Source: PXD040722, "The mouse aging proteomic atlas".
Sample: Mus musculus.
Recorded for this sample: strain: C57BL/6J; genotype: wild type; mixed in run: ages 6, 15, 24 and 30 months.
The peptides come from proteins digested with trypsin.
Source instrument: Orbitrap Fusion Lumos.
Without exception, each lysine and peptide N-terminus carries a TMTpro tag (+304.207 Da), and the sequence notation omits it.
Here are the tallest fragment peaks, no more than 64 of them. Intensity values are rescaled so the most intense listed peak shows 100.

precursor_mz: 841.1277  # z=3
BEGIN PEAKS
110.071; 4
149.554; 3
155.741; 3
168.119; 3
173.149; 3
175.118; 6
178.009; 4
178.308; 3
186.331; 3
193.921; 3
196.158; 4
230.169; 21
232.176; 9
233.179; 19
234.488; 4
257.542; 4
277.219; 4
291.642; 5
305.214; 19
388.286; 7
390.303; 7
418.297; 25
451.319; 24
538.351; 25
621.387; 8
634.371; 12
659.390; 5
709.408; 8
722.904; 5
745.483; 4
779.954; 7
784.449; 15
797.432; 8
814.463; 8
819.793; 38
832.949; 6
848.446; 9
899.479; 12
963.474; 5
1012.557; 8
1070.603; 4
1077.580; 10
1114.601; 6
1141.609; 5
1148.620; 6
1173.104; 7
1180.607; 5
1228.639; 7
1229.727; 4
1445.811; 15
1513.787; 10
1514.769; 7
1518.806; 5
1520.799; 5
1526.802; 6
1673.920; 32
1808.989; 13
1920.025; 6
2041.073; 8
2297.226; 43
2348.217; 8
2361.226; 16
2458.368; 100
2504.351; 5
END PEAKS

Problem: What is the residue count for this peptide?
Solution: The peptide has 13 residues.

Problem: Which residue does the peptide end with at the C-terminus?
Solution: The residue is lysine (K).

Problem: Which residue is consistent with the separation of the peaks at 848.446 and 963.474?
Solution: Here the gap is 115.028, a match for aspartate (D) with its residue mass of 115.027.

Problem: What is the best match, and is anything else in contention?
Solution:
#1 LSEYKSELDYM[Oxidation]SK [firm, 99%]

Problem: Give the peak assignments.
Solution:
819.793 precursor-CH4SO^3
1673.920 b9
418.297 b1
538.351 y2
451.319 y1
305.214 whole tag
1445.811 b7
784.449 y4-CH4SO
634.371 b3
899.479 y5-CH4SO
848.446 y4
621.387 y3-CH4SO
797.432 b4
1012.557 y6-CH4SO
779.954 b8^2
1228.639 y8-CH4SO
390.303 a1
1920.025 b11-CH4SO
1141.609 y7-CH4SO
963.474 y5
1229.727 b5

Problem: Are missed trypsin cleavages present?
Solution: No cut occurred after K5, so the count is 1.

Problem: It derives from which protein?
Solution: Titin (Ttn, A2ASS6), residues 34004 to 34016.

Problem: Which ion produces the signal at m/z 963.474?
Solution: The ion y5 gives the peak at m/z 963.474; it corresponds to the last 5 residues (DYMSK), charge 1+.

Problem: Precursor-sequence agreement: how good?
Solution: Referenced to the computed m/z of 841.1274, the error is +0.4 ppm.